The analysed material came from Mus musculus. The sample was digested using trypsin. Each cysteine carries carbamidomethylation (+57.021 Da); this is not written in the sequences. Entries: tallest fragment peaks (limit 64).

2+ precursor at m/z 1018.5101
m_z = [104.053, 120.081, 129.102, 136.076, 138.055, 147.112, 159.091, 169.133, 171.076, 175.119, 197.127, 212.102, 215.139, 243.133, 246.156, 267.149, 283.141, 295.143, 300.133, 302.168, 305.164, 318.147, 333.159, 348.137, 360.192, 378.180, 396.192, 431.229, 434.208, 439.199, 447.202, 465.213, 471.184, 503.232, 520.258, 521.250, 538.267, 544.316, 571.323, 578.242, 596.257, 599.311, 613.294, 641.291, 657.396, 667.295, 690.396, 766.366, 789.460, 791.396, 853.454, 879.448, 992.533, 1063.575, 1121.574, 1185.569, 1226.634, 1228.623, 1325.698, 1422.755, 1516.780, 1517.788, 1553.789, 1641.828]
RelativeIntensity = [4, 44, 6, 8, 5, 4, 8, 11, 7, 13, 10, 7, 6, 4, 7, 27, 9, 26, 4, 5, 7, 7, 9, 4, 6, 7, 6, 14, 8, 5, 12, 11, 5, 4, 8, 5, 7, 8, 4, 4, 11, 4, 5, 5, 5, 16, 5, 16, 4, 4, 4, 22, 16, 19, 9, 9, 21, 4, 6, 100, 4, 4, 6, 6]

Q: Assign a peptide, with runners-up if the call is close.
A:
1) FFTSMPVYAIIVANFCR (99%)

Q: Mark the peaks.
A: {"imm(M)": 104.053, "imm(F)": 120.081, "imm(Y)": 136.076, "int(PV-CO)": 169.133, "y1": 175.119, "int(PV)": 197.127, "a2": 267.149, "b2": 295.143, "int(PVY)": 360.192, "b3-H2O": 378.180, "b3": 396.192, "int(PVYA)": 431.229, "b4-H2O": 465.213, "int(PVYAI)": 544.316, "y4": 596.257, "int(PVYAII)": 657.396, "y5": 667.295, "y6": 766.366, "y7": 879.448, "y8": 992.533, "y9": 1063.575, "y10": 1226.634, "y11": 1325.698, "y12": 1422.755, "y13": 1553.789}

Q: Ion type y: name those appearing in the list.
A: y1, y4, y5, y6, y7, y8, y9, y10, y11, y12 and y13.